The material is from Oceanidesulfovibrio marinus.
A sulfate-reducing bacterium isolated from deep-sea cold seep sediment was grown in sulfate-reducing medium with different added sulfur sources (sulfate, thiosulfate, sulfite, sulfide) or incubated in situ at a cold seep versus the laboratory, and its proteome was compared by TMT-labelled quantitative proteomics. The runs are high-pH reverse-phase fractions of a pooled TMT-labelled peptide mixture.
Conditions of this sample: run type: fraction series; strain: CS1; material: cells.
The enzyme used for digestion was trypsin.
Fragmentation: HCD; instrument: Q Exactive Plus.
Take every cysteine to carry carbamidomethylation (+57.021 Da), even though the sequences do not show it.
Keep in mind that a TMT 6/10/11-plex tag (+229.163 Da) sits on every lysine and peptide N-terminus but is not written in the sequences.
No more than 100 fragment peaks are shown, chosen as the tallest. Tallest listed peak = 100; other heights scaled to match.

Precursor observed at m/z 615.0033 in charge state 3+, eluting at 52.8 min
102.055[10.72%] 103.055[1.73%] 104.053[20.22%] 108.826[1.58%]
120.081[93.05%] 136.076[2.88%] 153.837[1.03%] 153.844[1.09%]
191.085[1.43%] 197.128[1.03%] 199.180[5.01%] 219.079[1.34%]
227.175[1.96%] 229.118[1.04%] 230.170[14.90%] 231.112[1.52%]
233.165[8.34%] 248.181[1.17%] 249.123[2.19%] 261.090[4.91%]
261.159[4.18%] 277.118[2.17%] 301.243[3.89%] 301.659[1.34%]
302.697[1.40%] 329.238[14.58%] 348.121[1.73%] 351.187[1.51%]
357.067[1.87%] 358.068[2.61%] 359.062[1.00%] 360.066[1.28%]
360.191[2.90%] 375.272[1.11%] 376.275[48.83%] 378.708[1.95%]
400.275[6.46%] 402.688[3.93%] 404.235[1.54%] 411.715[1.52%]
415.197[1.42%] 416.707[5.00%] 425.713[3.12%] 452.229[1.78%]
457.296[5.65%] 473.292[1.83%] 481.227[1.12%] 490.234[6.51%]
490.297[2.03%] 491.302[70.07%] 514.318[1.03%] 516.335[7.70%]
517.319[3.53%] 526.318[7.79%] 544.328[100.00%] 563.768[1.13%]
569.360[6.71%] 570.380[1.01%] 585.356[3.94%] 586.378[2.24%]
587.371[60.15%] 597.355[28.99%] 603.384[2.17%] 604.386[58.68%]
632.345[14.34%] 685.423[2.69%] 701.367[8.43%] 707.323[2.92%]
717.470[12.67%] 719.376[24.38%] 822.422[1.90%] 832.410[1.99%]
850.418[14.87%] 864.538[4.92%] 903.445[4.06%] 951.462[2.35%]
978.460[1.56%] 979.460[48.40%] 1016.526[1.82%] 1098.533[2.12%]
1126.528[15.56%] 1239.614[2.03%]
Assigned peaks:
102.055: imm E
104.053: imm M
120.081: imm F
191.085: int SM-28
199.180: int LL-28
219.079: int SM
227.175: int LL
229.118: int ID
230.170: intact tag
233.165: int FL-28
249.123: int EF-28
261.090: int ME
261.159: int FL
277.118: int EF
302.697: y(3)(2+)
348.121: int SME
376.275: y(1)
404.235: b(2)
473.292: y(2)-18
491.302: y(2)
517.319: b(3)
586.378: y(3)-18
604.386: y(3)
632.345: b(4)
701.367: b(5)-18
717.470: y(4)
719.376: b(5)
822.422: a(6)
832.410: b(6)-18
850.418: b(6)
864.538: y(5)
951.462: a(7)
979.460: b(7)
1098.533: a(8)
1126.528: b(8)
1239.614: b(9)
Top hit: SSIDSMEFLLDK
Certainty: 99%
PTMs: only the fixed ones; Formula: C76[13C]8H137N15[15N]2O26S; Calculated monoisotopic mass: 1841.9850 Da; Precursor mass error: +1.6 ppm; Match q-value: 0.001; Specificity: one end was not made by the enzyme; Order not fixed by the main ion series: S1-S2